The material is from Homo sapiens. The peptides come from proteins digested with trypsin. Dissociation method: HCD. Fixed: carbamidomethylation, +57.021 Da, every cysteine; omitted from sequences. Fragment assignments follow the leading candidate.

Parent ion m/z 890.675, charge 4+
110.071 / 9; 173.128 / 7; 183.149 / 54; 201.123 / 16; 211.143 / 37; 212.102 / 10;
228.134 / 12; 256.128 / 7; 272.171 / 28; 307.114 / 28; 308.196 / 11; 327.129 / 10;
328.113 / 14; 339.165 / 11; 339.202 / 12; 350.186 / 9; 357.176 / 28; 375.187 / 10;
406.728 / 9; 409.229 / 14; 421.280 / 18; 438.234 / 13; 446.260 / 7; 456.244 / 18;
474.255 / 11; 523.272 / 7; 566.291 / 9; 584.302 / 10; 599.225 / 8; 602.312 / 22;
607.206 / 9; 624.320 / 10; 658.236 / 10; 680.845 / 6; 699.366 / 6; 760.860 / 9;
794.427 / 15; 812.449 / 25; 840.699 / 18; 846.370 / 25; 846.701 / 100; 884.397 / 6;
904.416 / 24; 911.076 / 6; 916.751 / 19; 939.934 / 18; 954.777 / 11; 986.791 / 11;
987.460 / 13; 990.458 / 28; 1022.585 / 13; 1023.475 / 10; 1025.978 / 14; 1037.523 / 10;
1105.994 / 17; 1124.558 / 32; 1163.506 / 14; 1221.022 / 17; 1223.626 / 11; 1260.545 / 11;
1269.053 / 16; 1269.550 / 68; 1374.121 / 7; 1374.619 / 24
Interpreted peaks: 272.171 -> y_2 | 409.229 -> y_3 | 523.272 -> y_4 | 624.320 -> y_5 | 794.427 -> y_7 | 1037.523 -> y_9 | 1124.558 -> y_10 | 1223.626 -> y_11 | 680.845 -> y_12++ | 760.860 -> y_13++ | 904.416 -> y_16++ | 939.934 -> y_17++ | 990.458 -> y_18++ | 1025.978 -> y_19++ | 1105.994 -> y_20++ | 1163.506 -> y_21++ | 1221.022 -> y_22++ | 1269.550 -> y_23++ | 846.701 -> y_23+++ | 884.397 -> y_24+++ | 1374.619 -> y_25++ | 916.751 -> y_25+++ | 986.791 -> y_27+++ | 201.123 -> b_2 | 375.187 -> b_4 | 474.255 -> b_5 | 602.312 -> b_6 | 699.366 -> b_7 | 812.449 -> b_8 | 1022.585 -> b_10 | 1260.545 -> y_23-H2O++ | 357.176 -> b_4-H2O | 456.244 -> b_5-H2O | 584.302 -> b_6-H2O | 173.128 -> a_2 | 446.260 -> a_5 | 183.149 -> internal-PL-CO | 211.143 -> internal-PL | 228.134 -> internal-VQ | 308.196 -> internal-PLP | 328.113 -> internal-PN(deam)D | 339.202 -> internal-QPL | 421.280 -> internal-PLPL | 110.071 -> imm H
ID: VTSSVQPLPLPN(deam)DCATAGTECHVSGWGITNHPR
ID confidence: 80%
Close rivals: VTSSVQPLPLPNDCATAGTECHVSGWGITNHPR selected as M+1 20%
Either deamidation, or the instrument picked a heavier isotope.
Observed mass: 3558.671 Da